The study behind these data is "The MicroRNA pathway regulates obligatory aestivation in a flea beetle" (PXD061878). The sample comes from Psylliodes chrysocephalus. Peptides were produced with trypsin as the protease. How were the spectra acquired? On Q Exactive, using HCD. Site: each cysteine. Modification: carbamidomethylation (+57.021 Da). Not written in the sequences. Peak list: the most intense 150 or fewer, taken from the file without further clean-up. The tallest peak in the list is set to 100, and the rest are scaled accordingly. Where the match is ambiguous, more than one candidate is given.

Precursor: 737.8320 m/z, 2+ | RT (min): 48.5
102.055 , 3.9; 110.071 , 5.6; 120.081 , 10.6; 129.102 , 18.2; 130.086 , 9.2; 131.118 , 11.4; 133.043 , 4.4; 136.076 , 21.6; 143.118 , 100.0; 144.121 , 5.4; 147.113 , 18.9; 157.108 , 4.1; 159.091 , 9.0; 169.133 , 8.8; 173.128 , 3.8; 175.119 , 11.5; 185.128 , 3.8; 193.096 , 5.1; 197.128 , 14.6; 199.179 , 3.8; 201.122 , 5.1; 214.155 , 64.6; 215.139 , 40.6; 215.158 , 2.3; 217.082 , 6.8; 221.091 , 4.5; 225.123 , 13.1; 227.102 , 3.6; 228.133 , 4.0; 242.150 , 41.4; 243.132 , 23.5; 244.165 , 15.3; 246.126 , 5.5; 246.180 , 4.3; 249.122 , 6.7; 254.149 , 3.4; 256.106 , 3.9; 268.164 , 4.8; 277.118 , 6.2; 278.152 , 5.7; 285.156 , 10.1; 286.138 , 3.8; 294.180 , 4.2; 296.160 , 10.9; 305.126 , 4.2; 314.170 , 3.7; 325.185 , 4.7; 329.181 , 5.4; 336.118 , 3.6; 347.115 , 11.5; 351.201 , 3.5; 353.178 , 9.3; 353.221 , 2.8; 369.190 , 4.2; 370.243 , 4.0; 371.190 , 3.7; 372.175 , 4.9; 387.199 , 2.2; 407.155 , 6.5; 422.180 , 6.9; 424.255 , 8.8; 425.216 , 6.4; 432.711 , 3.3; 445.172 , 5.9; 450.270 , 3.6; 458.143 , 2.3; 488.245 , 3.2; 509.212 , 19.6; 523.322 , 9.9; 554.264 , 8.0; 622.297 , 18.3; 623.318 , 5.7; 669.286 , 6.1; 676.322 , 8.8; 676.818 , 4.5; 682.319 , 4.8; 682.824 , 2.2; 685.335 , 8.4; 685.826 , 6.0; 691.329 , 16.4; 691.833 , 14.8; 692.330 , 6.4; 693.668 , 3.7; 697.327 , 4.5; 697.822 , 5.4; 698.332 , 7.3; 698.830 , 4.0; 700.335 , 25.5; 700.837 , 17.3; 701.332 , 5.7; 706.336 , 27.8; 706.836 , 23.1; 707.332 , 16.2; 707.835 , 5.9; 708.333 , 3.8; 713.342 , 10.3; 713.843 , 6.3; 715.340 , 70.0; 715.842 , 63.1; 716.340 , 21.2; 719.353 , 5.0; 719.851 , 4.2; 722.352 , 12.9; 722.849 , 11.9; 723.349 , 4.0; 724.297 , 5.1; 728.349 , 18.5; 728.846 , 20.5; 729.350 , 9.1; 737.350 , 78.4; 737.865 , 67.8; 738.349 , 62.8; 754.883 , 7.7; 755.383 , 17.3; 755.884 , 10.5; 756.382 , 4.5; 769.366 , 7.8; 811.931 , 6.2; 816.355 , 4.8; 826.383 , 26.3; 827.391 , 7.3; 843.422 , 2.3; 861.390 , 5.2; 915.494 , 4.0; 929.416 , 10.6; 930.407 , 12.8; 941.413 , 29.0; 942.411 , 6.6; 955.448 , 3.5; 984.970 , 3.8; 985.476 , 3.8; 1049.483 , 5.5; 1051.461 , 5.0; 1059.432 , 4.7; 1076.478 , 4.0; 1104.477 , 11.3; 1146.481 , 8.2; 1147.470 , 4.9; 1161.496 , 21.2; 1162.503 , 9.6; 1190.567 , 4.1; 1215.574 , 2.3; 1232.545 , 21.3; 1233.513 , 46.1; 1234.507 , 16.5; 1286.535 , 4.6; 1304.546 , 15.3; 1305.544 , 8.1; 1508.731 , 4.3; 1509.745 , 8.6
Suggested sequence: ELAGYDGFLSSCR, 0.99
Modifications: only the fixed ones
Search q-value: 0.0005
Protein: Guanine nucleotide-binding protein subunit beta-2 (PSYICH_LOCUS13204, A0A9P0GL81)
Residues: 145-157
Stretches of unproven order: E1-L2, S11-C12
What each peak is: y1 (175.119) | y3 (422.180) | y4 (509.212) | y5 (622.297) | y6 (769.366) | y7 (826.383) | y8 (941.413) | y9 (1104.477) | y10 (1161.496) | y11 (1232.545) | b2 (243.132) | b3 (314.170) | b4 (371.190) | y1-H2O (157.108) | b2-H2O (225.123) | b3-H2O (296.160) | b4-H2O (353.178) | a1 (102.055) | a2 (215.139) | int LAG (242.150) | int GYD (336.118) | int AGYD (407.155) | Imm-F (120.081) | Imm-C(cam) (133.043) | Imm-Y (136.076) | y7 isotope (827.391) | y8 isotope (942.411) | y10 isotope (1162.503)